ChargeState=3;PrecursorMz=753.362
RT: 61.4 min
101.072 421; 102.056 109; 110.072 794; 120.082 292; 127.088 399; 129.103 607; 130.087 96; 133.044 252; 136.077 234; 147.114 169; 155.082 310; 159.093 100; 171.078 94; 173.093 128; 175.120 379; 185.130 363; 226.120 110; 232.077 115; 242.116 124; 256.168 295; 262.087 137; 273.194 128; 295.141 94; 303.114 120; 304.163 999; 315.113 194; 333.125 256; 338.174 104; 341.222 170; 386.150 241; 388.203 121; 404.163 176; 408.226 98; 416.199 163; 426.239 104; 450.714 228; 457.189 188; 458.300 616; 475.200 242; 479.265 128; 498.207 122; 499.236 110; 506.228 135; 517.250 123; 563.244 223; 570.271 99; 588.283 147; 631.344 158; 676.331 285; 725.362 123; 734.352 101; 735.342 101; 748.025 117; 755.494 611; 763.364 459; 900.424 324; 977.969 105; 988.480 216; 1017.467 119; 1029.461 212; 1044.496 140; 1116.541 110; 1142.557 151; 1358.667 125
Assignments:
304.163,y2+
110.072,immonium H
763.364,y7+
101.072,immonium Q
127.088,a2+
175.120,y1+
900.424,y8+
155.082,b2+
120.082,immonium F
676.331,y6+
450.714,y8++
563.244,y5+
988.480,y18++
1029.461,y9+
1142.557,y10+
506.228,y4+
479.265,internal VLEH
1358.667,b13+
1017.467,b10+
1116.541,b11+
226.120,internal PQ
102.056,immonium E
977.969,b19++
Proposed sequence: GPQGSGKEEFVLEHSLGSDER
Confidence: almost certain, 99%
Modified residues: none | Matched intensity: 46% | Bonds covered: 12 of 20 | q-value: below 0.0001 | Precursor neutral mass: 2257.064 Da | Order taken from the database: G1-P2, G4-F10, S18-D19

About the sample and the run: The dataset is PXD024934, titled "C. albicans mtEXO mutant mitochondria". The sample analysed here came from Candida albicans. The sample: material: isolated mitochondria; extract: FASP trypsin digest. Digestion of the proteins employed trypsin. Run on LTQ Orbitrap Elite, fragmented with HCD.